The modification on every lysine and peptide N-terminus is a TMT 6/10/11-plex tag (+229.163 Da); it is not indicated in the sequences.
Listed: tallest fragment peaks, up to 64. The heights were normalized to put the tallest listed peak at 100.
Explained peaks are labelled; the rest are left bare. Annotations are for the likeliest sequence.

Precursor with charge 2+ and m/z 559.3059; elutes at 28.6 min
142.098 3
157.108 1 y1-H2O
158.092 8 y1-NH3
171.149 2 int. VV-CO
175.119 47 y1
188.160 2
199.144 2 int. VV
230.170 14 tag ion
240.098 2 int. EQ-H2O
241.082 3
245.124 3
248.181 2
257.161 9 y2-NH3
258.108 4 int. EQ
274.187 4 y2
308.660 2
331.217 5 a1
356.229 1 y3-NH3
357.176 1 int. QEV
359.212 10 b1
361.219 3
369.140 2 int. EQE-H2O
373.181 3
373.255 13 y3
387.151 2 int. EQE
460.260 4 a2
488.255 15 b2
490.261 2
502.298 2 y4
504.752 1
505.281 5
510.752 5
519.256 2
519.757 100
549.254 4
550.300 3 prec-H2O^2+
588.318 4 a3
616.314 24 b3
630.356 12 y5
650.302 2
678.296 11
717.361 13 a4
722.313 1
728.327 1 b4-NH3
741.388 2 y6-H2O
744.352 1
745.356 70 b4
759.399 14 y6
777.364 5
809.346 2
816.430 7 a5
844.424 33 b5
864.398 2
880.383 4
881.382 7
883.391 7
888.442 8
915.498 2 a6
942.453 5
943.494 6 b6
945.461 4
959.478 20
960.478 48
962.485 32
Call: EEQEVVR
How sure: almost certain, 99%
Lower-ranked matches: none in contention
Mass error: -0.5 ppm; Share of listed intensity explained: 53%; From protein: Microtubule-associated protein futsch (futsch, Q9W596); Residues the ladder does not order: none

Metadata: Species: Drosophila melanogaster. The study asks how the skeletal muscle proteome of Drosophila changes with age, as part of work on the ubiquitin-conjugating enzyme UBE2D/eff in proteostasis. Thoraces from young (1-week) and old (8-week) male w1118 flies (5 biological replicates each) were TMT-labelled, pooled and fractionated, so every run holds all samples. The sample: run type: fraction series; strain: w1118; material: thorax (skeletal muscle), male; mixed conditions: age 1 week and 8 weeks; fraction: 12. Digestion was done with trypsin. Tandem mass spectra were obtained on Orbitrap Fusion by means of HCD fragmentation.